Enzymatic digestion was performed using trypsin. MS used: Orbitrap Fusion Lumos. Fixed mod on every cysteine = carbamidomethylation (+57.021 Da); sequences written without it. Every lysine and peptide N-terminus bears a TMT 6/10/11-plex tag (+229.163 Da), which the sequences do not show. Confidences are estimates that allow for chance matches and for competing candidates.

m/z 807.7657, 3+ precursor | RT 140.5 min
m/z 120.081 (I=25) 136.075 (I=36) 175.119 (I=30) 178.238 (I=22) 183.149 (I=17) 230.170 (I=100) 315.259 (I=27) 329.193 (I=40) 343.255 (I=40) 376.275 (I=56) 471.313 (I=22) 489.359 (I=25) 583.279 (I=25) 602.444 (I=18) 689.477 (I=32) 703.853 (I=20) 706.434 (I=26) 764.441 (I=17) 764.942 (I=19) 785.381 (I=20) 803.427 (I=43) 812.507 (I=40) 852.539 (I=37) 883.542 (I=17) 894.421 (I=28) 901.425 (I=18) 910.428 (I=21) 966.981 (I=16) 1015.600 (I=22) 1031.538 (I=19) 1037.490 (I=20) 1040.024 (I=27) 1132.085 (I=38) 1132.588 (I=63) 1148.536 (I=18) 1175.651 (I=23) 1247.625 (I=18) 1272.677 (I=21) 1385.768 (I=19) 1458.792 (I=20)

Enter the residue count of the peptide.
15 residues long.

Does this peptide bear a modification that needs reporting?
No.

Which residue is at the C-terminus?
The residue is lysine (K).

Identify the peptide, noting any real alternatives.
LFECDRDQLYYSLLK
Confidence: near certain

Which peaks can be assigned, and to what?
376.275 (y1) | 489.359 (y2) | 602.444 (y3) | 689.477 (y4) | 852.539 (y5) | 1015.600 (y6) | 764.441 (y10^2) | 1040.024 (y14^2) | 343.255 (b1) | 894.421 (b5) | 583.279 (b7^2) | 703.853 (b9^2) | 785.381 (b10^2) | 910.428 (b12^2) | 901.425 (b12-18^2) | 315.259 (a1) | 120.081 (F immonium) | 136.075 (Y immonium) | 230.170 (intact tag) | 764.942 (y10^2 iso1)